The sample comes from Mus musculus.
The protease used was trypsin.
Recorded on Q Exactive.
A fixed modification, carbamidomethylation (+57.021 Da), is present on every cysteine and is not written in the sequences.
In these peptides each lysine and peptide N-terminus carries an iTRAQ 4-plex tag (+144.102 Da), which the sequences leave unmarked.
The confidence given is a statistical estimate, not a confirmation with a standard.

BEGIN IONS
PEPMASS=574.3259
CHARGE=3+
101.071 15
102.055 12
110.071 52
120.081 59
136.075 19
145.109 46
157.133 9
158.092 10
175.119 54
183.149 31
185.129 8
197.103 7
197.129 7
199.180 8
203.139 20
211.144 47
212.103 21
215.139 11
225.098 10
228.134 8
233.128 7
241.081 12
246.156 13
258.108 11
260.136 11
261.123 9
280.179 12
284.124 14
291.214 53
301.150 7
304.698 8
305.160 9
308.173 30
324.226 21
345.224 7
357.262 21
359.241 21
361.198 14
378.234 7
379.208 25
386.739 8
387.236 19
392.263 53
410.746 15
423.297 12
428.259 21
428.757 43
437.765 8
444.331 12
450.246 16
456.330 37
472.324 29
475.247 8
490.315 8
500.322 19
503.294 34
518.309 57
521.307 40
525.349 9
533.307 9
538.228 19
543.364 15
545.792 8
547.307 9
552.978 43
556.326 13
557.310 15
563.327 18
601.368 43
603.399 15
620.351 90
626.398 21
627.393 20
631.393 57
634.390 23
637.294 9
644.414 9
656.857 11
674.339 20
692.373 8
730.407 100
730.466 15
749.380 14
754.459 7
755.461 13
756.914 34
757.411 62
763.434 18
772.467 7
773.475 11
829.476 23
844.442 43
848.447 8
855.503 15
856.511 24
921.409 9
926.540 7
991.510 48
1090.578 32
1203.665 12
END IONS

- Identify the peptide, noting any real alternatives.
  * YPLIVFSHGLGAFR	99%

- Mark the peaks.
  110.071 H immonium, 120.081 F immonium, 136.075 Y immonium, 145.109 whole tag, 158.092 y_1-NH3, 175.119 y_1, 228.134 int. GLG, 280.179 a_1, 305.160 y_2-NH3, 308.173 b_1, 324.226 int. PLI, 379.208 y_7 2+, 423.297 int. PLIV, 450.246 y_4, 490.315 a_3, 518.309 b_3, 545.792 y_10 2+, 563.327 y_5, 603.399 a_4, 620.351 y_6, 631.393 b_4, 730.466 b_5, 757.411 y_7, 844.442 y_8, 991.510 y_9, 1090.578 y_10, 1203.665 y_11

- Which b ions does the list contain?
  b1, b3, b4 and b5.